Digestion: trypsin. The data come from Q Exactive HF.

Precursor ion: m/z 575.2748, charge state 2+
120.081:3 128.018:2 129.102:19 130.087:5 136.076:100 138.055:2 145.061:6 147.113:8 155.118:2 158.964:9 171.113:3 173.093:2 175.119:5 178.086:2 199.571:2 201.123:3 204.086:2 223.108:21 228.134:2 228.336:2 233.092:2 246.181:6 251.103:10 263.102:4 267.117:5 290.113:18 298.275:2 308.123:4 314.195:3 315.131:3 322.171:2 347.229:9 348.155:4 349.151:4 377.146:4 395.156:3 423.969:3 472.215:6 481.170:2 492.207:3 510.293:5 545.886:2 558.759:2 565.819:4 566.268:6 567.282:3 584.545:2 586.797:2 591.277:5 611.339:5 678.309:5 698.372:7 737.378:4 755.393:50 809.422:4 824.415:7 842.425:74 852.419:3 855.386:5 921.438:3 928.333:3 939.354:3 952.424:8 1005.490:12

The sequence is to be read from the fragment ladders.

Precursor: m/z 575.2748; charge: 2+; neutral mass: 1148.535 Da.

Stepping through the y ions from the C-terminus, beginning from water plus a proton (19.018):
y1 147.113: +128.095 = K
y2 246.181: +99.068 = V
y3 347.229: +101.048 = T
y4 510.293: +163.064 = Y
y5 611.339: +101.046 = T
y6 698.372: +87.033 = S
y7 755.393: +57.021 = G
y8 842.425: +87.032 = S
y9 1005.490: +163.065 = Y
Whole peptide (MH+) minus the last y ion: 144.05 = possibly G + S

With a proton (1.007) as the starting point, the b ladder from the N-terminus reads:
b2 145.061: +144.054 = possibly G + S
b3 308.123: +163.062 = Y
b4 395.156: +87.033 = S

Partial sequence: [144.054]YSGSTYTVK.

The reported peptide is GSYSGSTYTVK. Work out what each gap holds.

Gap 144.054 -> GS (144.053)
Whole peptide: calculated 1148.535 Da, measured 1148.535.

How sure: 0.99
Identified fragments: y1 = 147.113, y2 = 246.181, y3 = 347.229, y4 = 510.293, y5 = 611.339, y6 = 698.372, y7 = 755.393, y8 = 842.425, y9 = 1005.490, b2 = 145.061, b3 = 308.123, b4 = 395.156, y1-H2O = 129.102, y1-NH3 = 130.087, y7-H2O = 737.378, y8-H2O = 824.415, b3-H2O = 290.113, b4-H2O = 377.146, p-H2O^2 = 566.268, internal TV = 201.123, internal SY-CO = 223.108, internal SY-H2O = 233.092, internal SY = 251.103, immonium Y = 136.076